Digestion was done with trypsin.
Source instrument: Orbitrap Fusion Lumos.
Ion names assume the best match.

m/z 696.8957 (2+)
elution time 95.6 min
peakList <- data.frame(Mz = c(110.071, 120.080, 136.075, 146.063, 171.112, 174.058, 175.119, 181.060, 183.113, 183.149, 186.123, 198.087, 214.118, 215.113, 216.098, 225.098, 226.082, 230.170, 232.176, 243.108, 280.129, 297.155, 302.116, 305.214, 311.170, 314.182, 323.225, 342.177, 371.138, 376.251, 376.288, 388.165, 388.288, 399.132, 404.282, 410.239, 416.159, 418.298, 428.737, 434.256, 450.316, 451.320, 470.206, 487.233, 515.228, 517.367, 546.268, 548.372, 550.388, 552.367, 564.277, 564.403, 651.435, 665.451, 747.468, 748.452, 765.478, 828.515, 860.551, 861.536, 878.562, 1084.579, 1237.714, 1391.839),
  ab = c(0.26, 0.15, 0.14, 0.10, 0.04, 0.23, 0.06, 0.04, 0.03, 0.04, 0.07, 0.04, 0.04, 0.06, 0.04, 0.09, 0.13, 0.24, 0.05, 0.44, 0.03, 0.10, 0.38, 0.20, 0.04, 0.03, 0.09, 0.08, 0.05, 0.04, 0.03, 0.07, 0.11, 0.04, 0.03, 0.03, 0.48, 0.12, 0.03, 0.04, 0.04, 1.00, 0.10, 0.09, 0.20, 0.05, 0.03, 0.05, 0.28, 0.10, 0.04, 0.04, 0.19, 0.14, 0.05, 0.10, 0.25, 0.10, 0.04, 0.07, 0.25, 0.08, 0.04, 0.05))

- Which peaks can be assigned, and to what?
  * 451.32 = y1
* 550.39 = y2
* 651.44 = y3
* 765.48 = y4
* 878.56 = y5
* 174.06 = b1
* 302.12 = b2
* 416.16 = b3
* 515.23 = b4
* 747.47 = y4-H2O
* 748.45 = y4-NH3
* 860.55 = y5-H2O
* 861.54 = y5-NH3
* 399.13 = b3-NH3
* 146.06 = a1
* 388.17 = a3
* 487.23 = a4
* 186.12 = int(NV-CO)
* 198.09 = int(NT-H2O)
* 214.12 = int(NV)
* 215.11 = int(QN-CO)
* 216.10 = int(NT)
* 243.11 = int(QN)
* 342.18 = int(QNV)
* 305.21 = tag ion

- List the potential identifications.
  [Acetyl]-MQNVINTVK[TMTpro] - near certain

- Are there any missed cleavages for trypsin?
  Missed sites: 0.